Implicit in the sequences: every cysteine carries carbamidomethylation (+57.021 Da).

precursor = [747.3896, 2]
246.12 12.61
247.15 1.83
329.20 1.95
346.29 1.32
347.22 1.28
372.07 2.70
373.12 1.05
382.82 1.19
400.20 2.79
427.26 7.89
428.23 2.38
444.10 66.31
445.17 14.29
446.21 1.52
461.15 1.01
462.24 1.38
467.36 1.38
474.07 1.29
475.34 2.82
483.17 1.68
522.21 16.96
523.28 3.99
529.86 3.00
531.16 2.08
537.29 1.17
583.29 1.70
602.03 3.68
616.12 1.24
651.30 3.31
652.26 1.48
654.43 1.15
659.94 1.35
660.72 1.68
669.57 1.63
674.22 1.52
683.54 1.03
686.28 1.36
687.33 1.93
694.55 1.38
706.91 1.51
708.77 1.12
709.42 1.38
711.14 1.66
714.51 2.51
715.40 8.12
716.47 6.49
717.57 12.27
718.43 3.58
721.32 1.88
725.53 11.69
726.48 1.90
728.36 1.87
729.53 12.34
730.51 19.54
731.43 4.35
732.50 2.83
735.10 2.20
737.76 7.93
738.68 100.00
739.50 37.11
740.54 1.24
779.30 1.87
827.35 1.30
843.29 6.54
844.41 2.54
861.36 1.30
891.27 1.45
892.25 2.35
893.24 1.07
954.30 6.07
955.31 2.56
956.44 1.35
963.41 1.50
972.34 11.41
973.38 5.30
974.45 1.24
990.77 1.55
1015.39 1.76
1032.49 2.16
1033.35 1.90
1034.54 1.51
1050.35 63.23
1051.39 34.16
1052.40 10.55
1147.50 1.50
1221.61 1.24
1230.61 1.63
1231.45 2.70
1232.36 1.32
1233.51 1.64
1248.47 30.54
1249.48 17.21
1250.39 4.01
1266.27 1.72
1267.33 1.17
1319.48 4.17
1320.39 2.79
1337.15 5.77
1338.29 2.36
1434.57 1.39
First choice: RATDSAIKEFEAR (very strong)
PTMs: none | Chemical formula: C63H104N20O22 | Calculated mass: 1492.7634 Da | Error: +0.8 ppm | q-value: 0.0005 | Protein: Large ribosomal subunit protein bL9 (rplI, B2UAG7) | Protein positions: 38-50
Marked peaks:
246.12: y(2)
427.26: b(4)-NH3
428.23: b(4)-NH3 isotope
444.10: b(4)
445.17: b(4) isotope
522.21: y(4)
523.28: y(4) isotope
531.16: b(5)
602.03: b(6)
651.30: y(5)
652.26: y(5) isotope
715.40: b(7)
738.68: parent-H2O++
843.29: b(8)
844.41: b(8) isotope
892.25: y(7)
893.24: y(7) isotope
954.30: b(9)-H2O
972.34: b(9)
973.38: b(9) isotope
1032.49: y(9)-H2O
1050.35: y(9)
1051.39: y(9) isotope
1231.45: b(11)-NH3
1232.36: b(11)-NH3 isotope
1248.47: b(11)
1249.48: b(11) isotope

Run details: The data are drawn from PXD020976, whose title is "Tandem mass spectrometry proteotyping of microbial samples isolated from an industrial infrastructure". Proteins were subjected to digestion with trypsin. The instrument used was LTQ Orbitrap. MS2 resolution: low (0.5 m/z tolerance).